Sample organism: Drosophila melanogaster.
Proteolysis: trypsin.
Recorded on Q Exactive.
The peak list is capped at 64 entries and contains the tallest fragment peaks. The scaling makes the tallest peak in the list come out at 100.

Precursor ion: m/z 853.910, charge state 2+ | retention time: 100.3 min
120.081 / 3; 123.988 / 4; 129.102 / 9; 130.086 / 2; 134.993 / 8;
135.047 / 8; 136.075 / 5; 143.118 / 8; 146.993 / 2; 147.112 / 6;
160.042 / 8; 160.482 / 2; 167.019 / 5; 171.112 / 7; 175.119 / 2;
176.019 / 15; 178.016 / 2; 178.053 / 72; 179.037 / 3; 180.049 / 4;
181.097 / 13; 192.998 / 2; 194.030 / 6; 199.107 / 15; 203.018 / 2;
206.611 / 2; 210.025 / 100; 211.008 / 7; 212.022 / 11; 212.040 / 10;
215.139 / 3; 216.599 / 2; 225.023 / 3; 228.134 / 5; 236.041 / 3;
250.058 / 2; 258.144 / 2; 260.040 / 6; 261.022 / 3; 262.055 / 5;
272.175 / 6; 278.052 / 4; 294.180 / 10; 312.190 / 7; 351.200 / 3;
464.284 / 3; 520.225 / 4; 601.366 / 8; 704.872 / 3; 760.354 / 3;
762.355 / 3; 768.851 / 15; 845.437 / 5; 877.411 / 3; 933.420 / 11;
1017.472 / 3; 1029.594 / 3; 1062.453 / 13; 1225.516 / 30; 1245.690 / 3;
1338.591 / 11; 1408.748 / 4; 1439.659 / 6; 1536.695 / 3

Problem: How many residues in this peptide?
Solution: 15 residues in total.

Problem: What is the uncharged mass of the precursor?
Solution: First m/z − 1.00728, then × 2: 1705.805 Da.

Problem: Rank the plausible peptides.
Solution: GIPTIYEGNLEDEEK
How sure: near certain, 99%

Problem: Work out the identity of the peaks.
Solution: y10 (1225.52) | y13++ (768.85) | y9 (1062.45) | y11 (1338.59) | y8 (933.42) | int(IPT-H2O) (294.18) | y1-H2O (129.10) | a2 (143.12) | b2 (171.11) | int(IPT) (312.19) | y12 (1439.66) | y1 (147.11) | immonium Y (136.08) | y4 (520.23) | y13 (1536.70) | b4-H2O (351.20) | y6 (762.36) | b5-H2O (464.28) | y13-NH3++ (760.35) | y2-H2O (258.14) | y1-NH3 (130.09)

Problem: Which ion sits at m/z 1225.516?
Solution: The peak at m/z 1225.516 is y10: the last 10 residues (YEGNLEDEEK), charge 1+.

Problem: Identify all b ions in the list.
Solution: b2.